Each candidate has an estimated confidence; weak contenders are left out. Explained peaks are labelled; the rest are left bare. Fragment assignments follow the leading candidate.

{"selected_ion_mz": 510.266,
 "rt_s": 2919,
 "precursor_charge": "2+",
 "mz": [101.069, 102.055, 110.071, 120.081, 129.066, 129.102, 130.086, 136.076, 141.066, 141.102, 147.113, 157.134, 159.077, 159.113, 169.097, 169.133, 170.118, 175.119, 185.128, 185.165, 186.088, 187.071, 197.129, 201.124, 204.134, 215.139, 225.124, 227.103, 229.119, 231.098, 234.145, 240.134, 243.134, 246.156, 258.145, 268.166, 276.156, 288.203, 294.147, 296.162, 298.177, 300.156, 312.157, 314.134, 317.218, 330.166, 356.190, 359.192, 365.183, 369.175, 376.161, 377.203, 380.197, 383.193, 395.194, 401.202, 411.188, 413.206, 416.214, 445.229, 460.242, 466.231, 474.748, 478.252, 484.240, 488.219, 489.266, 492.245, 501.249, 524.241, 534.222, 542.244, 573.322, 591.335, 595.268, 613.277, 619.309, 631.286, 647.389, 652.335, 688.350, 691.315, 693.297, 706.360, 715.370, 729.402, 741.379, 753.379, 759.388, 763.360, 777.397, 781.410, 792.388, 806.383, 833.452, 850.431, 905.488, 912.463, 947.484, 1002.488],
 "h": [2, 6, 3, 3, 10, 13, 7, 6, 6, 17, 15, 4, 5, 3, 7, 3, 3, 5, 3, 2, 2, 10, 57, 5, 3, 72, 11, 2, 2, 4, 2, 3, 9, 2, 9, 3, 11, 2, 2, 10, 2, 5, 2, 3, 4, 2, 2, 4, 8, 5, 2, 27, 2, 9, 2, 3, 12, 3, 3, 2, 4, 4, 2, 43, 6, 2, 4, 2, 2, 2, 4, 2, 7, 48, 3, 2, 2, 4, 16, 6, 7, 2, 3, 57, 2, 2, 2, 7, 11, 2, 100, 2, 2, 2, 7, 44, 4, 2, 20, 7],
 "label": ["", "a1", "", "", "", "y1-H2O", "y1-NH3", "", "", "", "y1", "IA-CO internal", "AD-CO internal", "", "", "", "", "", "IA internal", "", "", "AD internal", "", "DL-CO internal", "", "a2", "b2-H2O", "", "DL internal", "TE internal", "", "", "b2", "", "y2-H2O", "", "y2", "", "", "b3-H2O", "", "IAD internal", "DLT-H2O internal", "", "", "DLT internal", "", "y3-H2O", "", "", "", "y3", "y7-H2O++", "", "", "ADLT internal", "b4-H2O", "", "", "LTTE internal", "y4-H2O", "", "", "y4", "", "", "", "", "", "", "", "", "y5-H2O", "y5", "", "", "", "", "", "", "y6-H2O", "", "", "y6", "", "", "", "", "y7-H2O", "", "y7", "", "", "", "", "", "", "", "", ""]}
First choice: EIADLTTEK, probability 0.99
Modifications: none
Formula: C43H74N10O18
Share of listed intensity explained: 60%
Cleavages seen: 7 of 8
Measured neutral mass: 1018.517 Da

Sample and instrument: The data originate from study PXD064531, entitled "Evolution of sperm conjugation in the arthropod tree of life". Recorded for this sample: organism: Cuerna striata; material: spermatostyles (pooled from several males); extract: SDS-PAGE gel slice, in-gel tryptic digest; fraction: gel slice 2. Proteins were proteolysed with trypsin. The spectra were recorded on Orbitrap Fusion Lumos.